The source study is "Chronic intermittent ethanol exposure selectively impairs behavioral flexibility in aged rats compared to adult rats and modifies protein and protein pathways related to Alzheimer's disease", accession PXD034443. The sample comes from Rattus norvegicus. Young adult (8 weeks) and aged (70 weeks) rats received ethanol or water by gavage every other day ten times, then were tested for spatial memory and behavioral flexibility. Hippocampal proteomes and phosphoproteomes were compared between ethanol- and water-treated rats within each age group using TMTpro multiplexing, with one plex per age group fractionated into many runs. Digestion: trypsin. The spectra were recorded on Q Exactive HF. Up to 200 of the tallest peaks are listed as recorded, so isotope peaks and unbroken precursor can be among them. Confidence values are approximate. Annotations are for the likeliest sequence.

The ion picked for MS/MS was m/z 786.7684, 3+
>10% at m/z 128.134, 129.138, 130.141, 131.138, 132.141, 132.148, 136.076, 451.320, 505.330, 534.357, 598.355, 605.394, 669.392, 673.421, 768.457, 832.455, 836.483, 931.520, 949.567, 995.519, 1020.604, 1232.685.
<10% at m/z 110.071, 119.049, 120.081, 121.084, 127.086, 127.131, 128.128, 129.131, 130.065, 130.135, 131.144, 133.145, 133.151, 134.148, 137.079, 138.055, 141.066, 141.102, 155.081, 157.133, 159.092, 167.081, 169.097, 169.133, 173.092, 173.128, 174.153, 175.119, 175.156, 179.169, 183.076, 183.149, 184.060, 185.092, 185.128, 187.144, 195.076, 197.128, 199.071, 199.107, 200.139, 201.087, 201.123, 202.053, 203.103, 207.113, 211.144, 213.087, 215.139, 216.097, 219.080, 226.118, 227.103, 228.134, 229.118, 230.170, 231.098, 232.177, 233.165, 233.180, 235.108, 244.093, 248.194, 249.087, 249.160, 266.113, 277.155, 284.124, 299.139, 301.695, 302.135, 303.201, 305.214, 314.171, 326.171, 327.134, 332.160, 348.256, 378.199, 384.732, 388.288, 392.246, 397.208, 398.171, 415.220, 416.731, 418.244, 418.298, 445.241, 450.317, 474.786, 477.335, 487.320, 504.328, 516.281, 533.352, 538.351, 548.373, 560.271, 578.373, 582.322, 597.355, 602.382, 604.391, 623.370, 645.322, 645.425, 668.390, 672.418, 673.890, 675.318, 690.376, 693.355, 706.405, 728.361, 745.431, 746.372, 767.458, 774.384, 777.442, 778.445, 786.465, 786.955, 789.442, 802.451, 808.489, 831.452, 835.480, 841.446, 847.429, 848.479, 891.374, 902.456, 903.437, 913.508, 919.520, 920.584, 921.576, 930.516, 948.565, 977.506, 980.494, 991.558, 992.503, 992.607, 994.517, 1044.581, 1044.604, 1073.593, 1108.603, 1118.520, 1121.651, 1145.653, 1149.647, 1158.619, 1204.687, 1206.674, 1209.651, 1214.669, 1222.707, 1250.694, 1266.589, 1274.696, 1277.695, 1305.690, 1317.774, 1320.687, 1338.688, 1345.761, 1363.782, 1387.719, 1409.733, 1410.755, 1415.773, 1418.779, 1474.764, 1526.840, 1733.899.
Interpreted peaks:
* 451.32 = y1
* 598.36 = y2
* 669.39 = y3
* 832.46 = y4
* 416.73 = y4++
* 995.52 = y5
* 1108.60 = y6
* 1209.65 = y7
* 1338.69 = y8
* 1409.73 = y9
* 392.25 = b1
* 505.33 = b2
* 602.38 = b3
* 673.42 = b4
* 836.48 = b5
* 949.57 = b6
* 1020.60 = b7
* 1149.65 = b8
* 1250.69 = b9
* 1363.78 = b10
* 1526.84 = b11
* 534.36 = y2-CH4SO
* 605.39 = y3-CH4SO
* 768.46 = y4-CH4SO
* 384.73 = y4-CH4SO++
* 931.52 = y5-CH4SO
* 1044.60 = y6-CH4SO
* 1145.65 = y7-CH4SO
* 1274.70 = y8-CH4SO
* 1320.69 = y8-H2O
* 487.32 = b2-H2O
* 1232.69 = b9-H2O
* 1345.76 = b10-H2O
* 477.34 = a2
* 645.43 = a4
* 808.49 = a5
* 921.58 = a6
* 992.61 = a7
* 1121.65 = a8
* 1222.71 = a9
* 141.10 = internal PA-CO
* 157.13 = internal LA-CO
* 169.10 = internal PA
* 173.09 = internal AE-CO
* 183.08 = internal AE-H2O
* 183.15 = internal IP-CO
* 185.13 = internal LA
* 187.14 = internal TL-CO
* 197.13 = internal TL-H2O
* 201.09 = internal AE
* 203.10 = internal ET-CO
* 207.11 = internal AY-CO
* 211.14 = internal IP
* 213.09 = internal ET-H2O
* 215.14 = internal TL
* 219.08 = internal AM(+15.99)
* 231.10 = internal ET
* 235.11 = internal AY
* 249.16 = internal YL-CO
* 277.16 = internal YL
* 284.12 = internal AET-H2O
* 299.14 = internal YY-CO
* 302.14 = internal AET
* 314.17 = internal LAE
* 327.13 = internal YY
* 332.16 = internal PAY
* 378.20 = internal TLY
* 398.17 = internal YYA
* 415.22 = internal LAET
* 445.24 = internal IPAY
* 516.28 = internal PAYLA
* 645.32 = internal PAYLAE
* 136.08 = imm(Y)
* 305.21 = whole tag
* 127.13 = reporter
* 128.13 = reporter
* 128.13 = reporter
* 129.13 = reporter
* 129.14 = reporter
* 130.14 = reporter
* 130.14 = reporter
* 131.14 = reporter
* 131.14 = reporter
* 132.14 = reporter
* 132.15 = reporter
* 133.15 = reporter
* 133.15 = reporter
* 134.15 = reporter
* 137.08 = imm(Y) isotope
Best candidate: (+304.21)-SIPAYLAETLYYAM(+15.99)K(+304.21)
Match confidence: very strong
Modifications: a TMTpro tag on the N-terminus, oxidation on M14 and a TMTpro tag on K15
Elemental formula: C98[13C]14H174N18[15N]4O30S
Error: -0.2 ppm
Explained intensity: 87%
Bonds covered: 14 of 14
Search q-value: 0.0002
From protein: Annexin A5 (Anxa5, P14668)
Location: 244-258
Organism: Rattus norvegicus
Order not fixed by the main ion series: none